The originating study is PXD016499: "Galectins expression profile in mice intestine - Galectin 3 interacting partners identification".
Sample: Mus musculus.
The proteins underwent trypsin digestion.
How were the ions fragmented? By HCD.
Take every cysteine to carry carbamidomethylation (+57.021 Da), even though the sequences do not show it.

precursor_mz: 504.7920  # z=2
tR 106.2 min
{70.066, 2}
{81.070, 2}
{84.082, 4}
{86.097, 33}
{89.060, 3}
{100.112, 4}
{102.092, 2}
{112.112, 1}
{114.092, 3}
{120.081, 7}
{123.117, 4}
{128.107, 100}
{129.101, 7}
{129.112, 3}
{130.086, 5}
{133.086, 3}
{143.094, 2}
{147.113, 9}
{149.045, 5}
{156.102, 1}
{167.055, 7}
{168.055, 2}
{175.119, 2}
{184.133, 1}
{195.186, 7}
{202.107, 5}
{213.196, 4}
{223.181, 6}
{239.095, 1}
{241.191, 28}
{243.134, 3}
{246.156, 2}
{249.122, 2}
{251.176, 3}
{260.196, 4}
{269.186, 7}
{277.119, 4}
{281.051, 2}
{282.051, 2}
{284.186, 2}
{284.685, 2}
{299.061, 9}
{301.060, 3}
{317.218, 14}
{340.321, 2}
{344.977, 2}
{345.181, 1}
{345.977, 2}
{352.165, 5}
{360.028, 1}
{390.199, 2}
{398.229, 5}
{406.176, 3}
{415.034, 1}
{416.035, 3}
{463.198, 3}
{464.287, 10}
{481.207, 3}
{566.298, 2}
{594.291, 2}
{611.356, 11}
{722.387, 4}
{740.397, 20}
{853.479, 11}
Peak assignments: 147.113 (y1), 260.196 (y2), 317.218 (y3), 464.287 (y4), 611.356 (y5), 740.397 (y6), 853.479 (y7), 156.102 (b1), 269.186 (b2), 398.229 (b3), 129.101 (y1-H2O), 130.086 (y1-NH3), 722.387 (y6-H2O), 251.176 (b2-H2O), 128.107 (a1), 241.191 (a2), 243.134 (int LE), 249.122 (int EF-CO), 277.119 (int EF), 352.165 (int FFG), 390.199 (int LEF), 481.207 (int EFFG), 84.082 (imm. K-NH3), 86.097 (imm. L/I), 120.081 (imm. F), 129.112 (a1 13C)
Leading candidate: (+42.01)-ILEFFGLK (probable)
Elemental formula: C51H77N9O12; Calculated mass: 1007.5692 Da; Mass error: +0.3 ppm; Matched intensity: 73%; Protein: Protein disulfide-isomerase (P4hb, P09103); Location: 303-310; Neutral mass: 1007.569 Da; Order not fixed by the main ion series: none